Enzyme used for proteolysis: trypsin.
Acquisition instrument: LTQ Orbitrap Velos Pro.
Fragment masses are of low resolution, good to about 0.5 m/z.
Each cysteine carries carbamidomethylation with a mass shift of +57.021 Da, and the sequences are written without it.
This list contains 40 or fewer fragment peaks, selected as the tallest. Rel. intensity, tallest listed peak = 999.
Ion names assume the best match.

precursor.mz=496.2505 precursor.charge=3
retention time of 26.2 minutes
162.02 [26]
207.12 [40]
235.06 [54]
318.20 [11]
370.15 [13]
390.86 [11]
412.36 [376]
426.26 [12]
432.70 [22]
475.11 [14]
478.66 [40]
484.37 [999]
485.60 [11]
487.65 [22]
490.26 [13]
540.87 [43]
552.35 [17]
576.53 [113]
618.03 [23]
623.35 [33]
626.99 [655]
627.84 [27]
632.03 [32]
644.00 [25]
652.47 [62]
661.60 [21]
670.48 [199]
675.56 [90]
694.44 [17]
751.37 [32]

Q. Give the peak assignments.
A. 540.87 -> y9++ | 576.53 -> y10++ +A | 626.99 -> y11++ +T | 670.48 -> y12++ +S | 235.06 -> b2+ +FS | 412.36 -> y11-H2O+++ | 207.12 -> a2+

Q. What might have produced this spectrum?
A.
- FSTADAYLKPAM[Oxidation]R (0.99)

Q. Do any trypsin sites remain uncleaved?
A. Zero.

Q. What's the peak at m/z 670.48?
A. m/z 670.48, ion y12++, the last 12 residues (STADAYLKPAMR), charge 2+.

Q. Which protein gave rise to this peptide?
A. Uncharacterized GMC-type oxidoreductase Rv1279 (Rv1279, P9WMV5), residues 197 to 209.